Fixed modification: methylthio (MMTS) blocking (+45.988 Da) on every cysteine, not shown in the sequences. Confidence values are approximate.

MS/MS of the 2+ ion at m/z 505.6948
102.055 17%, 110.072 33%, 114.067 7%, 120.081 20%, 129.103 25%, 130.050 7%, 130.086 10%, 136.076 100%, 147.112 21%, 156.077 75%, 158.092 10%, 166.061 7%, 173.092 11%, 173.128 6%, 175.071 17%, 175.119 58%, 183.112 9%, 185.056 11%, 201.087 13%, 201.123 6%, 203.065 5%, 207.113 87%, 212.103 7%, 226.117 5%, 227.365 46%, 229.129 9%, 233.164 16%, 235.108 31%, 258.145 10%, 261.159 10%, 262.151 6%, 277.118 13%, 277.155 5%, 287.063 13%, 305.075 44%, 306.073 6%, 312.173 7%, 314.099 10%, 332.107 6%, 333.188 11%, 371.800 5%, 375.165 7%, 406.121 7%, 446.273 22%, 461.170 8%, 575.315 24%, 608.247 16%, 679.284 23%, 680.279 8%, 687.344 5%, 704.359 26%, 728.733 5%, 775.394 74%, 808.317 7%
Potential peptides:
  DSEAFCHR (99%)
Calculated monoisotopic mass: 1009.3746 Da; Error: +0.5 ppm; Backbone bonds with an ion: 6 of 7; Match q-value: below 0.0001; Species: Homo sapiens; Measured neutral mass: 1009.375 Da; Order not shown by the fragments: D1-S2
Peak identities:
102.055 17% <immonium E>, 110.072 33% <immonium H>, 114.067 7% <?>, 120.081 20% <immonium F>, 129.103 25% <?>, 130.050 7% <?>, 130.086 10% <?>, 136.076 100% <?>, 147.112 21% <?>, 156.077 75% <?>, 158.092 10% <y1-NH3>, 166.061 7% <?>, 173.092 11% <?>, 173.128 6% <?>, 175.071 17% <a2>, 175.119 58% <y1>, 183.112 9% <?>, 185.056 11% <b2-H2O>, 201.087 13% <?>, 201.123 6% <?>, 203.065 5% <b2>, 207.113 87% <?>, 212.103 7% <?>, 226.117 5% <?>, 227.365 46% <?>, 229.129 9% <?>, 233.164 16% <?>, 235.108 31% <?>, 258.145 10% <?>, 261.159 10% <?>, 262.151 6% <?>, 277.118 13% <?>, 277.155 5% <?>, 287.063 13% <?>, 305.075 44% <?>, 306.073 6% <?>, 312.173 7% <y2>, 314.099 10% <b3-H2O>, 332.107 6% <b3>, 333.188 11% <?>, 371.800 5% <?>, 375.165 7% <?>, 406.121 7% <?>, 446.273 22% <?>, 461.170 8% <y3>, 575.315 24% <?>, 608.247 16% <y4>, 679.284 23% <y5>, 680.279 8% <?>, 687.344 5% <?>, 704.359 26% <?>, 728.733 5% <?>, 775.394 74% <?>, 808.317 7% <y6>

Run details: Sample species: Homo sapiens. The sample: strain: HEK293T; material: whole-cell lysate; extract: none (whole-cell digest); pool: Control-PEROXO and HA-PEROXO cells combined, high pH fractionated. The peptides result from digestion with trypsin. Analysis was carried out on Q Exactive HF-X.